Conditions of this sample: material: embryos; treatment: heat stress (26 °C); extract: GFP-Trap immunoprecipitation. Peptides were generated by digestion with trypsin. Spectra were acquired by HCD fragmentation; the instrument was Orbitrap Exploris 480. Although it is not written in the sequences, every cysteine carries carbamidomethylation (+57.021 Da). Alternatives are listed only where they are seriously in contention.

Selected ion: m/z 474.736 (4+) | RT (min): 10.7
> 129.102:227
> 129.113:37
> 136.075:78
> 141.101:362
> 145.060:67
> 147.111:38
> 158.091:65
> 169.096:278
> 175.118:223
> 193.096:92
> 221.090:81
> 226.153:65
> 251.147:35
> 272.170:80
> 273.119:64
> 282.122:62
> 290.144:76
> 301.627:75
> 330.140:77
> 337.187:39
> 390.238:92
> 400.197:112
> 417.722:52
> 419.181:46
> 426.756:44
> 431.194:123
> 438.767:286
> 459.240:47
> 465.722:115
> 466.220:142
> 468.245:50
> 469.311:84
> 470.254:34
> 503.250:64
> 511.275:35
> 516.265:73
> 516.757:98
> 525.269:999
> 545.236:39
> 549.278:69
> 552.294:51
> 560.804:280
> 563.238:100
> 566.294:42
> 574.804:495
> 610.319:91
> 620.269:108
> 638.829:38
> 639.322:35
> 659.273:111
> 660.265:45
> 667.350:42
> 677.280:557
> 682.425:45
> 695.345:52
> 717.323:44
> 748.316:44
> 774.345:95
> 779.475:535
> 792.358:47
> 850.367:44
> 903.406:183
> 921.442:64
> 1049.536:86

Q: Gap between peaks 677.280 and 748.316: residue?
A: They sit 71.036 apart, and that matches alanine (A) (residue mass 71.037).

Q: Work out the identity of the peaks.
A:
175.118	y1 +R
290.144	y2 +D
419.181	y3 +E
563.238	y5 +SG
282.122	y5++
677.280	y7 +GG
748.316	y8 +A
226.153	b2 +KP
417.722	b7++
468.245	b8++ +T
1049.536	b9 +N
525.269	b9++
574.804	b10++ +V
610.319	b11++ +A
638.829	b12++ +G
667.350	b13++ +G
158.091	y1-NH3
273.119	y2-NH3
301.627	y6-H2O++
659.273	y7-H2O
330.140	y7-H2O++
337.187	b3-H2O
169.096	b3-H2O++
459.240	b8-H2O++
516.265	b9-H2O++
516.757	b9-NH3++
566.294	b10-NH3++
145.060	internal GS
695.345	internal PRPETN
129.113	imm R

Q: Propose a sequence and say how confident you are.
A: KPEPRPETNVAGGSGEDR
Certainty: 0.99